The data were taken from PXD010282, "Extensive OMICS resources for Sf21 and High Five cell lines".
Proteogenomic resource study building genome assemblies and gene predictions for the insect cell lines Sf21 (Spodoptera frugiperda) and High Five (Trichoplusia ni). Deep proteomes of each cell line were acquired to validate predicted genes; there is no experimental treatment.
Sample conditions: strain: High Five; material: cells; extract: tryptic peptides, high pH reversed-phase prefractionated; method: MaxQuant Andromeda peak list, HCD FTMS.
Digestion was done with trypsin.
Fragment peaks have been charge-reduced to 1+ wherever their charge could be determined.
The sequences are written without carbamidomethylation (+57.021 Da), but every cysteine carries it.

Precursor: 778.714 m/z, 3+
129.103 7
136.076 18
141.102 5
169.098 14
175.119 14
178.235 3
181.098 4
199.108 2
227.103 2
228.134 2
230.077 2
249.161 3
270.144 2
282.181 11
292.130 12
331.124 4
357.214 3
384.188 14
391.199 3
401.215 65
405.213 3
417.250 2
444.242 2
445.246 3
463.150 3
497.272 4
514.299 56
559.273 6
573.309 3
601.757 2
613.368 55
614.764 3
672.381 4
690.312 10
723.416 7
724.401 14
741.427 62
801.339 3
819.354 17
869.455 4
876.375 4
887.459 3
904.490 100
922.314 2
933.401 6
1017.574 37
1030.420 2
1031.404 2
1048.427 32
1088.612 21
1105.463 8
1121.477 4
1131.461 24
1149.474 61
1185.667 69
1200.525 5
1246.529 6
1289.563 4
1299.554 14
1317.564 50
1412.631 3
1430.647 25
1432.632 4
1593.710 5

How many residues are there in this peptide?
A total of 21 residues.

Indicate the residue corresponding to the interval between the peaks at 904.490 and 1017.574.
The residue mass of leucine or isoleucine (L/I) is 113.084, which matches the gap of 113.084.

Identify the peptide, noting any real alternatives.
KVESDMEGGDTPALYQVLPER - very strong, 99%

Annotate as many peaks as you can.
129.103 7 unassigned
136.076 18 immonium Y
141.102 5 PA-CO internal
169.098 14 PA internal
175.119 14 y1
178.235 3 unassigned
181.098 4 TP-H2O internal
199.108 2 TP internal
227.103 2 PE internal
228.134 2 QV internal
230.077 2 GGD internal
249.161 3 unassigned
270.144 2 TPA internal
282.181 11 PAL internal
292.130 12 YQ internal
331.124 4 GGDT internal
357.214 3 b3
384.188 14 y3-NH3
391.199 3 YQV internal
401.215 65 y3
405.213 3 LYQ internal
417.250 2 unassigned
444.242 2 b4
445.246 3 PALY internal
463.150 3 ESDM internal
497.272 4 y4-NH3
514.299 56 y4
559.273 6 b5
573.309 3 unassigned
601.757 2 unassigned
613.368 55 y5
614.764 3 b12-H2O++
672.381 4 unassigned
690.312 10 b6
723.416 7 y6-H2O
724.401 14 y6-NH3
741.427 62 y6
801.339 3 b7-H2O
819.354 17 b7
869.455 4 unassigned
876.375 4 b8
887.459 3 y7-NH3
904.490 100 y7
922.314 2 unassigned
933.401 6 b9
1017.574 37 y8
1030.420 2 b10-H2O
1031.404 2 b10-NH3
1048.427 32 b10
1088.612 21 y9
1105.463 8 unassigned
1121.477 4 a11
1131.461 24 b11-H2O
1149.474 61 b11
1185.667 69 y10
1200.525 5 unassigned
1246.529 6 b12
1289.563 4 a13
1299.554 14 b13-H2O
1317.564 50 b13
1412.631 3 b14-H2O
1430.647 25 b14
1432.632 4 unassigned
1593.710 5 b15

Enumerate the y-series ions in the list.
y1, y3, y4, y5, y6, y7, y8, y9 and y10.